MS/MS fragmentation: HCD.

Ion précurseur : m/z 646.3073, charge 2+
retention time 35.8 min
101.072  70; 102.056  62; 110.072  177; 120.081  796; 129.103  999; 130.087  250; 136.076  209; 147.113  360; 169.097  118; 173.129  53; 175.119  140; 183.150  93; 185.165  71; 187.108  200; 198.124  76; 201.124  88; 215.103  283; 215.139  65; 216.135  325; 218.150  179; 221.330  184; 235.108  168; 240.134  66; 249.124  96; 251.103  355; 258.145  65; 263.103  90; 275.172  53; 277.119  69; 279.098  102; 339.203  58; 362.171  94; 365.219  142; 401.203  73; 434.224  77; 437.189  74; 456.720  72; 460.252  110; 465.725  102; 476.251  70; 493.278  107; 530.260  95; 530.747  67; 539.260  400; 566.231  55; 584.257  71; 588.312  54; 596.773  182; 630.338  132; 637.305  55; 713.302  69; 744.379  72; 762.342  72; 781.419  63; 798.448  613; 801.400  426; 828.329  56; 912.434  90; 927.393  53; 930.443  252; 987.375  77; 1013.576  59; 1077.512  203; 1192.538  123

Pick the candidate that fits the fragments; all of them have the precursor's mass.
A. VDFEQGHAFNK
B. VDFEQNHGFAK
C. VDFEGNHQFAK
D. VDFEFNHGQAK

Option C. Series b and y, matched ions: 11 for A, 14 for B, 17 for C and 12 for D.

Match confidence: firm, 99%
Interpreted peaks: imm Q at 101.072, imm E at 102.056, imm H at 110.072, imm F at 120.081, y1-H2O+ at 129.103, y1-NH3+ at 130.087, y1+ at 147.113, a2+ at 187.108, y2-NH3+ at 201.124, b2+ at 215.103, y2+ at 218.150, internal-DF-CO at 235.108, internal-FE-CO at 249.124, internal-DF at 263.103, internal-FE at 277.119, b3+ at 362.171, y3+ at 365.219, y7++ at 401.203, internal-GNHQ at 437.189, y8-H2O++ at 456.720, y8++ at 465.725, y4-NH3+ at 476.251, y4+ at 493.278, y9-H2O++ at 530.260, y9-NH3++ at 530.747, y9++ at 539.260, y10++ at 596.773, y5+ at 630.338, parent-H2O++ at 637.305, y6+ at 744.379, y7+ at 801.400, y8-H2O+ at 912.434, b8+ at 927.393, y8+ at 930.443, y9+ at 1077.512, y10+ at 1192.538